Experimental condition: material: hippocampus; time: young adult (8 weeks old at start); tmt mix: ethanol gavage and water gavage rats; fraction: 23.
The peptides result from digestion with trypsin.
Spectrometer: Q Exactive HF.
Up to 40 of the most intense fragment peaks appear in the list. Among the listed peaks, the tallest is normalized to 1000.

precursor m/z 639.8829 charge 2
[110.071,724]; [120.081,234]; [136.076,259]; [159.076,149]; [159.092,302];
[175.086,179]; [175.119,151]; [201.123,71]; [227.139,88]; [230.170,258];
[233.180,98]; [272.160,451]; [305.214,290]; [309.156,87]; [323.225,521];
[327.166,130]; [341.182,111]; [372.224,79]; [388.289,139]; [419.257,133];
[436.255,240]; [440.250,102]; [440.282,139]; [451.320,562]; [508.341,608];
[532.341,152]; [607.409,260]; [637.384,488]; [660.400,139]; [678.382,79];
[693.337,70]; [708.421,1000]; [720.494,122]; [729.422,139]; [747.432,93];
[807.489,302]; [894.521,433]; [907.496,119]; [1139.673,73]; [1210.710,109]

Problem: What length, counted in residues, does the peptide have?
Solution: Length: 10 residues.

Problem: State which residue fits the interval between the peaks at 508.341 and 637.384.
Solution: The residue matching the gap of 129.043 is glutamate (E), residue mass 129.043.

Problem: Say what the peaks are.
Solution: 451.320 [y_1]; 508.341 [y_2]; 637.384 [y_3]; 708.421 [y_4]; 807.489 [y_5]; 894.521 [y_6]; 159.076 [b_2]; 272.160 [b_3]; 201.123 [internal-LS]; 305.214 [tag ion]

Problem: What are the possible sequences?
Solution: TGLLSVAEGK(tmtpro) - confident, 99%